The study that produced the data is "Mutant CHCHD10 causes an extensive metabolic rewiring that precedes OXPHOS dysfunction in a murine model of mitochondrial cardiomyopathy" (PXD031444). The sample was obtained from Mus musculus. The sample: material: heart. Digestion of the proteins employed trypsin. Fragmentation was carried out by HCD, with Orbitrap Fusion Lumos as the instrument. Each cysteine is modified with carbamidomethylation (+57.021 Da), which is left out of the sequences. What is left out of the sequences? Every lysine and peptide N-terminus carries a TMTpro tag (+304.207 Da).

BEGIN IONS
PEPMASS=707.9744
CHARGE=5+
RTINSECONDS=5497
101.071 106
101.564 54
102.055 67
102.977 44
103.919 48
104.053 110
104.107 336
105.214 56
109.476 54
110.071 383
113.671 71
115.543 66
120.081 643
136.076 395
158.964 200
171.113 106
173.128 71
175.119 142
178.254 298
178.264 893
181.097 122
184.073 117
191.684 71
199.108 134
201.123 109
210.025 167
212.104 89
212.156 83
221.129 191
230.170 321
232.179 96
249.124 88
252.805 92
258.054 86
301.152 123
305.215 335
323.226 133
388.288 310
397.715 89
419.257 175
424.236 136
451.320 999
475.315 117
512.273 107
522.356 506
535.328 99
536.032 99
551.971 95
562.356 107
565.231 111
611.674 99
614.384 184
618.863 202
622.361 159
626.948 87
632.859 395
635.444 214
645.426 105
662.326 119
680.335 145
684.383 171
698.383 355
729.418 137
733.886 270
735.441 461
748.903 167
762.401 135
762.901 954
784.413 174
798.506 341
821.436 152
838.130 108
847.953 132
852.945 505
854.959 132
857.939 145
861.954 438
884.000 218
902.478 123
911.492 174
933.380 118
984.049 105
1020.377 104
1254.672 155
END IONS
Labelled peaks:
- y1, 451.320
- b10(2+), 762.901
- imm(F), 120.081
- y2, 522.356
- b12-H2O(2+), 852.945
- b12(2+), 861.954
- imm(Y), 136.076
- b8(2+), 632.859
- imm(H), 110.071
- b9(2+), 698.383
- y4, 798.506
- cleaved tag, 305.215
- y10(2+), 733.886
- y3, 635.444
- int(FT-CO), 221.129
- y11(2+), 784.413
- b13(2+), 911.492
- y12(2+), 857.939
- int(PT), 199.108
- b13-H2O(2+), 902.478
- int(PT-H2O), 181.097
- imm(M), 104.053
- int(TV), 201.123
- int(PT-CO), 171.113
- imm(Q), 101.071
- int(FT), 249.124
- int(TV-CO), 173.128
- imm(E), 102.055
Proposed peptide: QVQRPGFFMEPTVFTGVEDHMYLAK
Confidence: 90%
Runners-up: none found
Modifications: only the fixed ones | Chemical formula: C150[13C]14H249N35[15N]4O43S2 | Mass error: +1.9 ppm | Explained intensity: 50% | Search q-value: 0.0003 | Observed mass: 3534.836 Da